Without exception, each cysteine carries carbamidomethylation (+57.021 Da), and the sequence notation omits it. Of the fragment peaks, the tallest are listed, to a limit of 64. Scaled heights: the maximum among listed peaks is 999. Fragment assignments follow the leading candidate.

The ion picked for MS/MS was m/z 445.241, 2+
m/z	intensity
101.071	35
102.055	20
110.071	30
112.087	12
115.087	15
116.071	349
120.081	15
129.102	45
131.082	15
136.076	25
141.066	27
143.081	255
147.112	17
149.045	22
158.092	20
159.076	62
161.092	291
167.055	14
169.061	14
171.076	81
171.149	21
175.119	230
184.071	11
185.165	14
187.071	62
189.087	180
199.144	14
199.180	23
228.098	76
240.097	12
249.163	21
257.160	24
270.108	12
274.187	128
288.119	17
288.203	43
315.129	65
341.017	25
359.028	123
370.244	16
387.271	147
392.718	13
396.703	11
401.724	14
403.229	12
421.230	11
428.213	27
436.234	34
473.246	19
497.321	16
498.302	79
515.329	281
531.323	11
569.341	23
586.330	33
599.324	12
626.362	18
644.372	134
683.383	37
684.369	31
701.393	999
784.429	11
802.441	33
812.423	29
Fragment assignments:
y6: 701.393
a2: 161.092
y4: 515.329
y1: 175.119
b2: 189.087
y3: 387.271
y5: 644.372
y2: 274.187
b2-H2O: 171.076
y4-NH3: 498.302
b3-H2O: 228.098
int GEQ: 315.129
int GE: 187.071
int TG: 159.076
y6-H2O: 683.383
imm. Q: 101.071
prec-H2O++: 436.234
y7: 802.441
y6-NH3: 684.369
int GEQI: 428.213
int TG-H2O: 141.066
y2-NH3: 257.160
y1-NH3: 158.092
imm. E: 102.055
y5-H2O: 626.362
int TGE: 288.119
y4-H2O: 497.321
y3-NH3: 370.244
int TG-CO: 131.082
int GE-H2O: 169.061
y7++: 401.724
y7-H2O++: 392.718
imm. R-NH3: 112.087
int TGE-H2O: 270.108
y7-H2O: 784.429
Proposed sequence: STGEQIVR (confidence 0.99)
Modifications: none
Chemical formula: C36H64N12O14
Matched intensity: 72%
Cleavages seen: 7 of 7
Order taken from the database: none

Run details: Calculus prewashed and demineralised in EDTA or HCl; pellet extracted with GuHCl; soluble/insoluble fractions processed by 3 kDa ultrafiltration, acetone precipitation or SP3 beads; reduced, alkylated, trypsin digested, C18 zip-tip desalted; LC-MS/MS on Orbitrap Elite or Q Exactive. Experimental condition: organism: Homo sapiens; material: ancient dental calculus; protein fraction: insoluble (GuHCl). Protease: trypsin.